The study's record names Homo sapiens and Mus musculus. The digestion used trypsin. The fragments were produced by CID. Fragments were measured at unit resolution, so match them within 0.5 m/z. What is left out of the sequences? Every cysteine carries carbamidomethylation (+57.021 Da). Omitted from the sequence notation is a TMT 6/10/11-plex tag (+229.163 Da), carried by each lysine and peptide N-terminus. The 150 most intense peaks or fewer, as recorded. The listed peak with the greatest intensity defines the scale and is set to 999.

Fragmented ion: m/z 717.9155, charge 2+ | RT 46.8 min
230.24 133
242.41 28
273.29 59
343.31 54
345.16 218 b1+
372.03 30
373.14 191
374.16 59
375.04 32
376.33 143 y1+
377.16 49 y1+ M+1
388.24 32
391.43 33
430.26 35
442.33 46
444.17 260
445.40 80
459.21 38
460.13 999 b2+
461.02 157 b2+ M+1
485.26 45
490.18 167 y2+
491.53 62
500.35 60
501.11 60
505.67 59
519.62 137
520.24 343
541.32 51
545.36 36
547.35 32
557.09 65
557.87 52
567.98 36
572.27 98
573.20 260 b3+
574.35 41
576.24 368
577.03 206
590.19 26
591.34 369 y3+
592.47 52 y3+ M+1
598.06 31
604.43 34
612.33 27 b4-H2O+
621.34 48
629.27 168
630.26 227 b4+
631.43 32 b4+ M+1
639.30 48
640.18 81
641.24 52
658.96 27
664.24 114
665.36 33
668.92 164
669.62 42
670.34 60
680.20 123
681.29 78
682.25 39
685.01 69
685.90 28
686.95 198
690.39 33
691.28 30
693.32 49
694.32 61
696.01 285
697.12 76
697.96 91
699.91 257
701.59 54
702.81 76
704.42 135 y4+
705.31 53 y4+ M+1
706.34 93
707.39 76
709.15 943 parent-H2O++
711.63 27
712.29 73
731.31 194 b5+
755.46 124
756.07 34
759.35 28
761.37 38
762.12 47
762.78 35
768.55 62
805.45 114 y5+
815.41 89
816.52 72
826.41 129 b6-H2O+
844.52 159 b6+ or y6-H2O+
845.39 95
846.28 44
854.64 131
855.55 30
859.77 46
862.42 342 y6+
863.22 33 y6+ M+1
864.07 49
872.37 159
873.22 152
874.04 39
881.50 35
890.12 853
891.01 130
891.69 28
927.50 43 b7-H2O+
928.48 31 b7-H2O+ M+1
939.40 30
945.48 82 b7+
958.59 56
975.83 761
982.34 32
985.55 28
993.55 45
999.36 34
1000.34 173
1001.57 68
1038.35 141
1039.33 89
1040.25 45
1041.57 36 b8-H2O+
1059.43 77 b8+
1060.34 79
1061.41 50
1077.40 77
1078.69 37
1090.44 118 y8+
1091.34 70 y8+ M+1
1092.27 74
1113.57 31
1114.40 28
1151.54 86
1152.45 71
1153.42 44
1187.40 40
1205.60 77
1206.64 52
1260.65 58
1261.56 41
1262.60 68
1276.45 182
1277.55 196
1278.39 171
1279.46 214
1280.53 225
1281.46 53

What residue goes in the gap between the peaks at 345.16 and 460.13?
The separation is 114.97, consistent with aspartate (D) at residue mass 115.03.

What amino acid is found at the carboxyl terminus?
Residue: lysine (K).

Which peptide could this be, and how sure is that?
DDLGTITNK
Certainty: 0.99

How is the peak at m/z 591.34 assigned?
The annotation at m/z 591.34 is y3+, which stands for the last 3 residues (TNK), charge 1+.

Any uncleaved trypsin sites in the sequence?
There are none.

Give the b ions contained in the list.
b1, b2, b3, b4, b5, b7 and b8.

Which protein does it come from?
Dystonin (DST, Q03001, Homo sapiens), residues 1121 to 1129 (shared; other genes: 1).